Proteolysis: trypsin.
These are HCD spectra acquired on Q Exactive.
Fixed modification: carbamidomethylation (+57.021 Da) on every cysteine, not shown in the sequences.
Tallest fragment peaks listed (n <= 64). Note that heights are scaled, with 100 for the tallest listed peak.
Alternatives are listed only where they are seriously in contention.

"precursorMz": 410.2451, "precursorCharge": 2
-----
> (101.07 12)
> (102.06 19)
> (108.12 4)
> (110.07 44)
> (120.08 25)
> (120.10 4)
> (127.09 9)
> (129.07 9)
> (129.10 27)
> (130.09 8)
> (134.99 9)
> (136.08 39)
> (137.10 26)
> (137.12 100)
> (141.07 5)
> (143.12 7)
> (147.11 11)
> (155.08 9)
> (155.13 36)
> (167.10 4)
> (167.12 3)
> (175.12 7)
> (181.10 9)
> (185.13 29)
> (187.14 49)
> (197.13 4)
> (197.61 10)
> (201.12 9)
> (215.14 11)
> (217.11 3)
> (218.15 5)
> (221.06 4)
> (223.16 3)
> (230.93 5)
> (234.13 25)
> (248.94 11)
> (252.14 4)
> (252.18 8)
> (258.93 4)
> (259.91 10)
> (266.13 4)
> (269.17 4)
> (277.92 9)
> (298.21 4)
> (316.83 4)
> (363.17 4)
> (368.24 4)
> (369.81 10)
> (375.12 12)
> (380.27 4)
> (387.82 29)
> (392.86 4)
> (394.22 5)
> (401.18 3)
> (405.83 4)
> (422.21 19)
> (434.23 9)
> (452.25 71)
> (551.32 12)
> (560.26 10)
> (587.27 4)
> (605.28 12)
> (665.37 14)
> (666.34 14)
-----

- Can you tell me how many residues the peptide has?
  7 residues long.

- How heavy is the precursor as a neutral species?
  That works out to 818.476 Da: (m/z − 1.00728) × 2.

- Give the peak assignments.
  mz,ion
155.13,y(1)
269.17,y(2)
368.24,y(3)
452.25,b(4)
551.32,b(5)
665.37,b(6)
137.12,y(1)-H2O
252.14,y(2)-NH3

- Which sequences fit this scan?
  R[Label:13C(6)15N(4)]GLDVNK[Label:13C(6)15N(2)] [0.95]

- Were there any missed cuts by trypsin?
  There are none.

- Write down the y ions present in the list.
  y1, y2 and y3.

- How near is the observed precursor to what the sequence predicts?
  A theoretical m/z of 410.2437 puts the error at +3.3 ppm.